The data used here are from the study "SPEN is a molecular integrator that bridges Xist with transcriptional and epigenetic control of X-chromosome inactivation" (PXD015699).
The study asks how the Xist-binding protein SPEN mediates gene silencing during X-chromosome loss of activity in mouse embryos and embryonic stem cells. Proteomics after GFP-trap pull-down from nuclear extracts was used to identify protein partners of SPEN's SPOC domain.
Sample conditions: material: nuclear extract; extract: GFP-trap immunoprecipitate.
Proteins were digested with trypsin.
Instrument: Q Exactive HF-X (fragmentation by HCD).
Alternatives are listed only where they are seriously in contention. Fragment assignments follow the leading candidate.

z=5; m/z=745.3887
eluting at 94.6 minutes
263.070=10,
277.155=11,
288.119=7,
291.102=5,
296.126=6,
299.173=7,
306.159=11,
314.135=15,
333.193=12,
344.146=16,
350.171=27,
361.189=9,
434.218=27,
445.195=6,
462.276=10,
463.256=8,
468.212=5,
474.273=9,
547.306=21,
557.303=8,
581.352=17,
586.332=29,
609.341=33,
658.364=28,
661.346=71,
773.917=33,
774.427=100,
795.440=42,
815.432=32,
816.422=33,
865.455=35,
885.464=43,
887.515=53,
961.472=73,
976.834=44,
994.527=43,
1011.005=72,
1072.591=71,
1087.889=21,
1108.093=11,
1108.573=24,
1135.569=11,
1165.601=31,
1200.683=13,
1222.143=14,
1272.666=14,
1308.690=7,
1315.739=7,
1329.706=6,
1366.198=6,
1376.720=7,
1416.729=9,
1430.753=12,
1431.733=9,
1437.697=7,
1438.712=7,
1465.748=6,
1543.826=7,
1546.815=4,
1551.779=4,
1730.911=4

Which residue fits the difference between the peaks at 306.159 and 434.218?
For a gap of 128.059, the match is glutamine (Q), with residue mass 128.059.

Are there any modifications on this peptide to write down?
No, there is none to report.

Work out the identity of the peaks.
277.155 -> YI internal; 288.119 -> TDA internal; 296.126 -> PTD-18 internal; 299.173 -> GQI internal; 306.159 -> y2; 314.135 -> PTD internal; 333.193 -> KGF internal; 344.146 -> LDD internal; 350.171 -> b3; 434.218 -> y3; 445.195 -> TLDD internal; 463.256 -> b4; 547.306 -> y4; 658.364 -> y11(2+); 661.346 -> y5; 774.427 -> y6; 795.440 -> b7; 865.455 -> y14(2+); 887.515 -> y7; 976.834 -> y25(3+); 1072.591 -> y9; 1108.093 -> y18(2+); 1108.573 -> b10; 1165.601 -> y19(2+); 1200.683 -> y10; 1222.143 -> y20(2+); 1272.666 -> y21(2+); 1315.739 -> y11; 1376.720 -> b13-17; 1430.753 -> y12; 1543.826 -> y13

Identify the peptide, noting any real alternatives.
SVYIKGFPTDATLDDIKEWLDDKGQILNIQMR (99%)

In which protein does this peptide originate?
Lupus La protein homolog (Ssb, P32067), residues 112 to 143.

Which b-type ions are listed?
b3, b4, b7 and b10.

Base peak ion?
It is y6 at m/z 774.427: the last 6 residues (LNIQMR), charge 1+.

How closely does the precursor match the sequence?
theoretical_mz=745.3878; error=+1.2 ppm.